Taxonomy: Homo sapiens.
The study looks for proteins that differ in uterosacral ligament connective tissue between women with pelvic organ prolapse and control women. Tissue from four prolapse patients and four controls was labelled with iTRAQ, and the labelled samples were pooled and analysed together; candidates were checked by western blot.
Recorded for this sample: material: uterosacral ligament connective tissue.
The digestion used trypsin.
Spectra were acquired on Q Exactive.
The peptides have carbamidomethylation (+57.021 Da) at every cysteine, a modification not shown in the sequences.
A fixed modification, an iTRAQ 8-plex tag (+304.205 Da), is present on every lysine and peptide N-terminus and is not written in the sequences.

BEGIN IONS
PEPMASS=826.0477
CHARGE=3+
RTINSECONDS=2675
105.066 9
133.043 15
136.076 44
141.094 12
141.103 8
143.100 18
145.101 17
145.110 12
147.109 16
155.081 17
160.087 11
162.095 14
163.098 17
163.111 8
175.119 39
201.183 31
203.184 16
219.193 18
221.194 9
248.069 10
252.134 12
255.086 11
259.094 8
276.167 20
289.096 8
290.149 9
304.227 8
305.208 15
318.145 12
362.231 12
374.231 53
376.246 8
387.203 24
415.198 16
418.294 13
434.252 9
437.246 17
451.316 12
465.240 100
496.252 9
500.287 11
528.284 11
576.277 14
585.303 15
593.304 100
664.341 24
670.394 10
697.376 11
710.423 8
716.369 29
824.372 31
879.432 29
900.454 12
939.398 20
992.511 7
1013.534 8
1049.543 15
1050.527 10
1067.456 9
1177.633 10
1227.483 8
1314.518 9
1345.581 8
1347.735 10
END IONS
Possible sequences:
  CPPGYIGLSCQDCAPGYTR - 0.99
PTMs: only the fixed ones; Monoisotopic mass: 2475.1288 Da; Mass error: -3.0 ppm; Backbone bonds with an ion: 15 of 18; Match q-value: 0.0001; Protein: Basement membrane-specific heparan sulfate proteoglycan core protein (HSPG2, P98160); Position in protein: 1532-1550; Organism: Homo sapiens; Measured neutral mass: 2475.121 Da; Stretches of unproven order: P2-G4, G16-Y17
Fragment matches: 133.043 imm C(cam) | 136.076 imm Y | 155.081 int PG | 175.119 y1 | 248.069 int SC | 252.134 int PPG | 276.167 y2 | 289.096 int CQ | 318.145 int PGY | 415.198 int PPGY | 437.246 a1 | 465.240 b1 | 496.252 y4 | 528.284 int PPGYI | 576.277 y5-NH3 | 585.303 int PPGYIG | 593.304 y5 | 664.341 y6 | 716.369 b4 | 824.372 y7 | 879.432 b5 | 939.398 y8 | 992.511 b6 | 1049.543 b7 | 1067.456 y9 | 1227.483 y10 | 1314.518 y11